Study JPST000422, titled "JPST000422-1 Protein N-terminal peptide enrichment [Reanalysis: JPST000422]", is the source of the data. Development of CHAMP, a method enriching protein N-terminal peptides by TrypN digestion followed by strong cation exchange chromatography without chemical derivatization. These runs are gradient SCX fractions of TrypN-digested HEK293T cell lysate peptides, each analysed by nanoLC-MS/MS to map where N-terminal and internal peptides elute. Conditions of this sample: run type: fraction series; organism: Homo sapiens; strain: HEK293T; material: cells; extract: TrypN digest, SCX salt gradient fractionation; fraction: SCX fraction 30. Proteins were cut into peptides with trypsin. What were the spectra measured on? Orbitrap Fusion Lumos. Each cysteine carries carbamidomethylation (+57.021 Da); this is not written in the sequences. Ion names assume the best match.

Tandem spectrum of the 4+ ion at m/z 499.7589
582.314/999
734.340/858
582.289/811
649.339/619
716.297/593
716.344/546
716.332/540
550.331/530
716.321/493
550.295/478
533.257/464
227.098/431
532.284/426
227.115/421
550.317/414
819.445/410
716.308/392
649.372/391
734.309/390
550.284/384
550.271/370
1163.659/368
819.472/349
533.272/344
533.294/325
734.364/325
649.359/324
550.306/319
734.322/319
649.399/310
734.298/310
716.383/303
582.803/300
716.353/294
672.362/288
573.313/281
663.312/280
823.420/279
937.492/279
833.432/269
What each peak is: y(4) 550.30, y(5) 649.37, y(7) 823.42, y(8) 937.49, y(10)(2+) 582.29, b(5) 663.31, b(6) 734.34, b(7) 833.43, y(4)-H2O 532.28, y(4)-NH3 533.27, b(6)-H2O 716.32
Peptide candidates: {"EKEEFAVPENSSVQQFK": "90%"}
PTMs: none
Molecular formula: C88H134N22O31
Calculated monoisotopic mass: 1994.9585 Da
Precursor error: +24.0 ppm
Explained intensity: 29%
Backbone bonds with an ion: 7 of 16
Order taken from the database: E1-F5, P8-E9, Q14-K17